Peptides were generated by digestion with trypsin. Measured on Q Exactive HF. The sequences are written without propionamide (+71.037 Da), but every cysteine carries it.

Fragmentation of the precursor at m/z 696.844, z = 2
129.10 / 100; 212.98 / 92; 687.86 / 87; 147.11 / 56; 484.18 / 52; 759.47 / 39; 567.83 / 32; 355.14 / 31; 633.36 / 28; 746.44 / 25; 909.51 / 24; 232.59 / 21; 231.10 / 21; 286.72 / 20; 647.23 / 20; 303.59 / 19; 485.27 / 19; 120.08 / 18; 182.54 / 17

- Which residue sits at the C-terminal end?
  Lysine, written K.

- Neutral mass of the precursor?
  1391.673 Da, calculated as (m/z − 1.00728) × 2.

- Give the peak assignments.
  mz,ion
147.11,y1
633.36,y5
746.44,y6
909.51,y7
355.14,b3
484.18,b4
129.10,y1-H2O

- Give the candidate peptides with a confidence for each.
  (pyro)-QGWEYLKEQTK
Conf.: 99%
Other possibilities: -

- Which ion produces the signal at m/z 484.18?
  The peak at m/z 484.18 is assigned to b4, which represents the first 4 residues (QGWE), charge 1+.

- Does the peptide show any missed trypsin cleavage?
  Missed cleavage count: 1; located after K7.